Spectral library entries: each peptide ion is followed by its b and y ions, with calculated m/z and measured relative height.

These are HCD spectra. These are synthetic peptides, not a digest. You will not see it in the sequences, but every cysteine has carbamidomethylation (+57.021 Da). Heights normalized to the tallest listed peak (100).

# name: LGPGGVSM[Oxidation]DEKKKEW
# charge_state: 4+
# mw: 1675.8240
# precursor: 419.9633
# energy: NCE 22
m/z, abundance, label
171.1128, 12, b2
205.0972, 1, y1
325.1870, 2, b4
359.7159, 4, y5^2
382.2085, 41, b5
399.5254, 21, y9^3
424.2372, 4, y6^2
432.5482, 3, y10^3
470.5625, 3, y12^3
481.2769, 5, b6
481.7507, 5, y7^2
502.9134, 100, y13^3
521.9206, 63, y14^3
555.2684, 9, y8^2
598.7844, 88, y9^2
648.3187, 3, y10^2
676.8294, 4, y11^2
705.3401, 18, y12^2
//

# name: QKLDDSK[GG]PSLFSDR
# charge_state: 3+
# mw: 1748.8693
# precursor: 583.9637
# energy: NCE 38
m/z, abundance, label
175.1190, 27, y1
243.1396, 1, b4^2
257.1608, 2, b2
290.1459, 2, y2
370.2449, 4, b3
377.1779, 9, y3
411.2112, 11, y7^2
485.2718, 1, b4
524.2463, 30, y4
532.2802, 2, y8^2
600.2988, 2, b5
633.3097, 1, y10^2
637.3304, 23, y5
687.3308, 12, b6
724.3624, 34, y6
788.3861, 3, b13^2
821.4152, 100, y7
929.4687, 1, b7
//

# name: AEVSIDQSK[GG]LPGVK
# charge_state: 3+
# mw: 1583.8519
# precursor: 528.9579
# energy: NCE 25
m/z, abundance, label
147.1128, 10, y1
201.0870, 66, b2
300.1554, 7, b3
303.2027, 2, y3
387.1874, 6, b4
400.2554, 37, y4
421.7584, 2, y7^2
485.7876, 4, y8^2
513.3395, 11, y5
543.3011, 23, y9^2
599.8431, 18, y10^2
643.3591, 59, y11^2
692.8934, 100, y12^2
719.8804, 3, b13^2
755.4774, 5, y6
757.4147, 8, y13^2
842.5094, 13, y7
970.5680, 6, y8
1085.5950, 12, y9
//

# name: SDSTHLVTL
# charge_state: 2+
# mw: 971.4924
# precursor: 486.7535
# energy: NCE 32
m/z, abundance, label
132.1019, 69, y1
203.0663, 32, b2
233.1496, 94, y2
264.6061, 2, b5^2
290.0983, 1, b3
321.1481, 4, b6^2
421.2061, 3, b8^2
528.2049, 64, b5
582.3610, 2, y5
641.2889, 100, b6
683.4086, 1, y6
740.3574, 48, b7
770.4407, 5, y7
841.4050, 10, b8
885.4677, 2, y8
//

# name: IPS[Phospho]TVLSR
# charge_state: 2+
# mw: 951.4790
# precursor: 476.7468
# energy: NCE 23
m/z, abundance, label
211.1441, 5, b2
262.1510, 2, y2
375.2350, 3, y3
378.1425, 2, b3
420.2048, 100, y7^2
474.3035, 2, y4
575.3511, 2, y5
742.3495, 6, y6
839.4023, 5, y7
//

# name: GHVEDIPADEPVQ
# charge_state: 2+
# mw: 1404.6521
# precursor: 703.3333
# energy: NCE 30
m/z, abundance, label
147.0764, 96, y1
195.0876, 10, b2
246.1448, 11, y2
294.1561, 14, b3
343.1976, 82, y3
374.6848, 2, b7^2
423.1987, 19, b4
467.7169, 4, b9^2
472.2402, 5, y4
532.2382, 6, b10^2
538.2256, 33, b5
580.7646, 2, b11^2
651.3097, 100, b6
748.3624, 3, b7
755.3570, 27, y7
819.3995, 9, b8
934.4265, 12, b9
1063.4691, 52, b10
1259.5902, 13, b12
//

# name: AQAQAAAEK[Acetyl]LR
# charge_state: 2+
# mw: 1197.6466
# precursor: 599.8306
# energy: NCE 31
m/z, abundance, label
175.1190, 7, y1
200.1030, 79, b2
271.1401, 32, b3
288.2030, 4, y2
399.1987, 6, b4
458.3085, 11, y3
470.2358, 6, b5
587.3511, 16, y4
658.3882, 40, y5
729.4254, 67, y6
800.4625, 91, y7
928.5211, 44, y8
999.5582, 100, y9
//